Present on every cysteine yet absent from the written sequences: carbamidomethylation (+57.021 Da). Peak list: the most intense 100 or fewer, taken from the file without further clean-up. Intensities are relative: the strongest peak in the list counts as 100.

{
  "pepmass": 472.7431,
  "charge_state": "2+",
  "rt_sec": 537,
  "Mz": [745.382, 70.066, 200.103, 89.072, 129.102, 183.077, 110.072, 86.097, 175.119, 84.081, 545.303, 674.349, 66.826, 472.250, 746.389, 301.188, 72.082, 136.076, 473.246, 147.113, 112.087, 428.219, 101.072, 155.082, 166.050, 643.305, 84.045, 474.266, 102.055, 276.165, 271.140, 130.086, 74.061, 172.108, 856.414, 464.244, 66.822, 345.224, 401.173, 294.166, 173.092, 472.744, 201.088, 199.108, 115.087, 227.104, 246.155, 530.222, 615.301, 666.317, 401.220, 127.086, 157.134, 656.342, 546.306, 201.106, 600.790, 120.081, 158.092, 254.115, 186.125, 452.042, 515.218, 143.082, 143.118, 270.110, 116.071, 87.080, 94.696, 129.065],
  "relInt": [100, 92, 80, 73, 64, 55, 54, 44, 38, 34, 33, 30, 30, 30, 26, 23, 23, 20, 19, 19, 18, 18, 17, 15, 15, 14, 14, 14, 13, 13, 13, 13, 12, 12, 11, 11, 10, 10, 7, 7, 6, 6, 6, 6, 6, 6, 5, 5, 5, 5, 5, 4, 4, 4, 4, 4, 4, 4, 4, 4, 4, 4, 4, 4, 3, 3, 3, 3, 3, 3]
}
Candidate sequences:
* AQAEAEVAR (99%)
Modifications: none
Elemental formula: C38H65N13O15
Monoisotopic mass: 943.4723 Da
Precursor error: -0.7 ppm
Share of listed intensity explained: 43%
Source protein: histidine kinase (MXAN_2785, Q1D8M1)
Organism: Myxococcus xanthus
Neutral mass: 943.472 Da
Order not shown by the fragments: A1-Q2, A5-E6
Interpreted peaks:
y7	745.382
b2	200.103
b2-NH3	183.077
y1	175.119
y5	545.303
y6	674.349
y7+i	746.389
imm V	72.082
imm R-NH3	112.087
y8-H2O^2	428.219
imm Q	101.072
imm E-H2O	84.045
imm E	102.055
b3	271.140
a2	172.108
y8-NH3	856.414
y3	345.224
parent^2	472.744
y2	246.155
y6-H2O	656.342
y5+i	546.306
b2+i	201.106
y1-NH3	158.092
b3-NH3	254.115

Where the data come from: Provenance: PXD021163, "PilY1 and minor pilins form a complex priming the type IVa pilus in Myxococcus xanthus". Organism: Myxococcus xanthus DK 1622. Peptides were generated by digestion with trypsin. Analysis was carried out on Q Exactive.